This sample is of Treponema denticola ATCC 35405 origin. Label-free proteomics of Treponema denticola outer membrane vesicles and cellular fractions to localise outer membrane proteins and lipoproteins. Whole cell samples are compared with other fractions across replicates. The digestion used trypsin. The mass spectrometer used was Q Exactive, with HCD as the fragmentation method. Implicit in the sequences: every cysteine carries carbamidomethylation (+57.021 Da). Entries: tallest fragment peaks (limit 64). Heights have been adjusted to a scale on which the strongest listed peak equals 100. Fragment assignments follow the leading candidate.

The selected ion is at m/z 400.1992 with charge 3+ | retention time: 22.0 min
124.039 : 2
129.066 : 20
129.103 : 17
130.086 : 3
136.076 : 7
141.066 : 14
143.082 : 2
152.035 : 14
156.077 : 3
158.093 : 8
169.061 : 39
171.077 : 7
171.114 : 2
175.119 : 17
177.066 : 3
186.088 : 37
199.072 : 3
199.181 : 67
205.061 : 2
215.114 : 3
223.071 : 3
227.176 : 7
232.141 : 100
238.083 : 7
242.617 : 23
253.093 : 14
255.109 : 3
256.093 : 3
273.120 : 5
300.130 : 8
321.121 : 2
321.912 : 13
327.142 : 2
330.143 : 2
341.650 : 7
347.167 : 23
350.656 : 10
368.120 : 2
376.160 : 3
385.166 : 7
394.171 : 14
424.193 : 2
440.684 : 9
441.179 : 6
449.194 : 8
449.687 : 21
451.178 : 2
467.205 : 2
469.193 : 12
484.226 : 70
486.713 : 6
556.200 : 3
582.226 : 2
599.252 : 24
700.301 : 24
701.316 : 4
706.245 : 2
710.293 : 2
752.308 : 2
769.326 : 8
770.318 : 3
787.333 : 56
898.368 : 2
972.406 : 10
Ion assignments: 232.141 is y2; 484.226 is y4; 199.181 is a2; 787.333 is y7; 186.088 is internal-GQ; 599.252 is y5; 700.301 is y6; 347.167 is y3; 242.617 is y4++; 449.687 is y8-NH3++; 175.119 is y1; 253.093 is internal-DH; 394.171 is y7++; 350.656 is y6++; 972.406 is y9; 769.326 is y7-H2O; 300.130 is y5++; 158.093 is y1-NH3; 449.194 is y8-H2O++; 341.650 is y6-H2O++; 227.176 is b2; 385.166 is y7-H2O++; 486.713 is y9++; 273.120 is internal-GQS; 255.109 is internal-GQS-H2O; 215.114 is y2-NH3; 898.368 is y8-NH3; 368.120 is internal-DHD; 582.226 is y5-NH3; 330.143 is y3-NH3; 171.114 is internal-IG
Likeliest peptide: IIGQSTDHDGR, confident
Modifications: none | Chemical formula: C48H79N17O19 | Calculated monoisotopic mass: 1197.5738 Da | Mass error: +1.6 ppm | Intensity explained: 73% | Bond coverage: 8 of 10 | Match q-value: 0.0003 | Order not fixed by the main ion series: G3-Q4